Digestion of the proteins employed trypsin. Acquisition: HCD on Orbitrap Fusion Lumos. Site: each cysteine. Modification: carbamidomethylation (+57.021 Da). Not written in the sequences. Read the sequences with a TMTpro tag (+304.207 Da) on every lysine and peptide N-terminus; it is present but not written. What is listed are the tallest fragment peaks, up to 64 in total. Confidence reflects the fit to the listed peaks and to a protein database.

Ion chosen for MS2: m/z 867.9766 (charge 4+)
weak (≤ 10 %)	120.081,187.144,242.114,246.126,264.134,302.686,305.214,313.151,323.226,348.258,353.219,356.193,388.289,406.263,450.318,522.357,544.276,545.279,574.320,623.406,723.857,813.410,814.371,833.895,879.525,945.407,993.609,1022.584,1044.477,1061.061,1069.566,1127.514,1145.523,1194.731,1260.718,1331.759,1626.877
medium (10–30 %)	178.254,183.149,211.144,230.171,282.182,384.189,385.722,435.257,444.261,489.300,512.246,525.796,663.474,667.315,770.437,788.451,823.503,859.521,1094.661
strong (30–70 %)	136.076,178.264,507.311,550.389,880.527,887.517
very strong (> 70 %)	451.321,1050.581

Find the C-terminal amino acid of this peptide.
Lysine (K).

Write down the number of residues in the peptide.
Its length is 28 residues.

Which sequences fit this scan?
TTPPSVYPLAPGSAAQTNSMVTLGCLVK (99%)

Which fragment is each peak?
y1: 451.321
b7: 1050.581
y2: 550.389
b6: 887.517
b2: 507.311
immonium Y: 136.076
y5: 880.527
internal PL: 211.144
internal PLA: 282.182
b5-H2O: 770.437
y3: 663.474
internal PL-CO: 183.149
b5: 788.451
y7: 1094.661
y4: 823.503
internal PGSAAQ: 512.246
b2-H2O: 489.300
internal PGSAA: 384.189
a6: 859.521
b1: 406.263
y6: 993.609
b10: 1331.759
whole tag: 305.214
y18 2+: 1069.566
b9: 1260.718
y18-NH3 2+: 1061.061
internal APGS: 313.151
a7: 1022.584
y12: 1626.877
internal PGS: 242.114
internal PPSVY: 544.276

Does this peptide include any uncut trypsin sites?
None.

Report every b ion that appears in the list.
b1, b2, b5, b6, b7, b9 and b10.